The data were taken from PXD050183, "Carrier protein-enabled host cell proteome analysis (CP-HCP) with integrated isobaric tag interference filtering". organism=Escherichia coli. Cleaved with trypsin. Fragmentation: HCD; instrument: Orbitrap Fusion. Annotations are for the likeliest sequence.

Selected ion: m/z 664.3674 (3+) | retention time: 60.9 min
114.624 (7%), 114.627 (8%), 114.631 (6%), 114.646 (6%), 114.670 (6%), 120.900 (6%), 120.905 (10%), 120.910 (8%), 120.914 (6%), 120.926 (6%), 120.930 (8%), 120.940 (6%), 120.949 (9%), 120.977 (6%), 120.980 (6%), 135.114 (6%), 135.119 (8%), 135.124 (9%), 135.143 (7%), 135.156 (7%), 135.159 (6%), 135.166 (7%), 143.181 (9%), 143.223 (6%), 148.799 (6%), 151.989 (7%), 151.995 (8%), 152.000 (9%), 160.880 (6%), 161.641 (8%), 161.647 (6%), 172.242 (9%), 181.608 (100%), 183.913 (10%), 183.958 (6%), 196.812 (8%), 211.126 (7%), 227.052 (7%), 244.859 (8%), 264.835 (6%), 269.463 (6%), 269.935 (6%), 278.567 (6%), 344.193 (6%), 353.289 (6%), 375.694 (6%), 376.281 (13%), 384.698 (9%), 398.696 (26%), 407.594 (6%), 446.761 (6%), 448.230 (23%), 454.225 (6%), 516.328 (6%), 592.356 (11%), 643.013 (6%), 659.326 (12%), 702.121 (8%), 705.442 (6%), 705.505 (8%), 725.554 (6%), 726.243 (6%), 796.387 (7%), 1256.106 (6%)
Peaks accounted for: y(1) +K[TMT6plex] 376.281, y(3) +TD 592.356, y(4) +L 705.442, b(4) 659.326, b(5) +H 796.387, b(5)^2 398.696, b(6)^2 +V 448.230
Best hit: [TMT6plex]-EQGDHVIMFLTDK[TMT6plex] (confident)
Chemical formula: C83[13C]8H145N19[15N]2O26S | Theoretical neutral mass: 1990.0599 Da | Share of listed intensity explained: 17% | Bonds covered: 6 of 12 | Protein: Trk system potassium uptake protein TrkA (trkA, P0AGJ0) | Location: 429-441 | Organism: Escherichia coli | Precursor neutral mass: 1990.080 Da